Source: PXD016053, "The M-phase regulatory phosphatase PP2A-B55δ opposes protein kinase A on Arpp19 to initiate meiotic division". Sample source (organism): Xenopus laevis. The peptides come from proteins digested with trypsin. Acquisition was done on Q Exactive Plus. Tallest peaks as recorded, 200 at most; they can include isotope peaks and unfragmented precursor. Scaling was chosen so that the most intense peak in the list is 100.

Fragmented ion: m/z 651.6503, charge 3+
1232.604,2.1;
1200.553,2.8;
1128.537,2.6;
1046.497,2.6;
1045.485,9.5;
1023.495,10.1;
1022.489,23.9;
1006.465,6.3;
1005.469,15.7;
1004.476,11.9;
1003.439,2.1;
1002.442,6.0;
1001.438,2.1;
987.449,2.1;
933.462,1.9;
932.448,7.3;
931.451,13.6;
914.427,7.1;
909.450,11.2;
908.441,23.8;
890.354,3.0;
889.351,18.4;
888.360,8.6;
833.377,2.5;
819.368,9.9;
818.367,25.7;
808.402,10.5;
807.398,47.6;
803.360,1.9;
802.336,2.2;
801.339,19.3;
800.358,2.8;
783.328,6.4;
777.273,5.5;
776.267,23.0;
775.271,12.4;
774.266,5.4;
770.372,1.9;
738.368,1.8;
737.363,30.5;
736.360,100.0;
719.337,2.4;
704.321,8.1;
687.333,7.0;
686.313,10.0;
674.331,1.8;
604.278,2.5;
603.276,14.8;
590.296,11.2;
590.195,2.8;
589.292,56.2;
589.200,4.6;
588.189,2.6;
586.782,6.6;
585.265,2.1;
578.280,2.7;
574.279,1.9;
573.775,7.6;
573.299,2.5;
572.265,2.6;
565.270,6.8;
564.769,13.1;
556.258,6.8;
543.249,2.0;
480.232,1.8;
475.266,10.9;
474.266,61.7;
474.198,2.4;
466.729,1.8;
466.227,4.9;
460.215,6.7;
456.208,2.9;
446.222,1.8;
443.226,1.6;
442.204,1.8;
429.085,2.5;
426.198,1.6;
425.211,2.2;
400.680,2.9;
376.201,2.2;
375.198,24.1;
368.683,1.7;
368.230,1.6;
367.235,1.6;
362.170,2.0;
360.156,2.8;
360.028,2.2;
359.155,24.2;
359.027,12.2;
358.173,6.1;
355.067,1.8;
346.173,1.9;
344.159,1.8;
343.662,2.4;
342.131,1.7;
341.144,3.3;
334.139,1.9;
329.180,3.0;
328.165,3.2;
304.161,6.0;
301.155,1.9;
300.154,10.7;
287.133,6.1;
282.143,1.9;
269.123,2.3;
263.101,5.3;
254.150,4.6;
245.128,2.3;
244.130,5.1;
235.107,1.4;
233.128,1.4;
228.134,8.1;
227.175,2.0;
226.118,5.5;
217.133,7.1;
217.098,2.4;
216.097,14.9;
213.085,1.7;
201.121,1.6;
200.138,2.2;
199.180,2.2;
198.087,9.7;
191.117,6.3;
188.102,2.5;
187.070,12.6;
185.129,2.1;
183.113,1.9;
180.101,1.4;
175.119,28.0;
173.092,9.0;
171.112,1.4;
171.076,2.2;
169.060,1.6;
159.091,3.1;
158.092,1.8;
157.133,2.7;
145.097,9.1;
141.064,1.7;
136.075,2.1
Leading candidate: KDDPFTNLNTAFDVAER (prob. 99%)
Modified residues: none | Error: +0.8 ppm | Share of listed intensity explained: 79% | Neutral mass: 1951.929 Da | Order taken from the database: K1-D2
Annotation:
mz,ion
145.10,internal-TA-28
158.09,y1-17
171.08,b3-18^2
171.11,internal-VA
173.09,internal-TA
175.12,y1
188.10,y3^2
198.09,internal-TN-18
200.14,internal-NL-28
213.09,internal-DP
216.10,internal-TN
217.10,internal-TN 13C
217.13,internal-PF-28
226.12,b2-18
228.13,internal-NL
235.11,internal-FD-28
244.13,b2
245.13,internal-PF
263.10,internal-FD
282.14,internal-VAE-18
287.13,y2-17
300.15,internal-VAE
301.16,internal-VAE 13C
304.16,y2
328.17,internal-PFT-18
329.18,internal-TNL
334.14,internal-AFD
341.14,b3-18
342.13,b3-17
343.66,b6-18^2
346.17,internal-PFT
358.17,y3-17
359.16,b3
360.16,internal-DPF
362.17,internal-FDV
368.68,y6^2
375.20,y3
376.20,y3 13C
400.68,b7-18^2
443.23,internal-TNLN
456.21,b4
460.22,internal-PFTN
466.23,b8^2
466.73,b8^2 13C
474.27,y4
475.27,y4 13C
564.77,b10-18^2
565.27,b10-18^2 13C
572.27,y5-17
573.30,internal-PFTNL
573.78,b10^2
574.28,b10^2 13C
585.27,b5-18
589.29,y5
590.30,y5 13C
603.28,b5
604.28,b5 13C
686.31,b6-18
704.32,b6
719.34,y6-17
736.36,y6
737.36,y6 13C
738.37,y6 13C2
800.36,b7-18
801.34,b7-17
802.34,b7-17 13C
807.40,y7
808.40,y7 13C
818.37,b7
819.37,b7 13C
908.44,y8
909.45,y8 13C
914.43,b8-17
931.45,b8
932.45,b8 13C
1004.48,y9-18
1005.47,y9-17
1006.47,y9-17 13C
1022.49,y9
1023.50,y9 13C
1045.49,b9
1046.50,b9 13C
1128.54,b10-18
1200.55,b11-17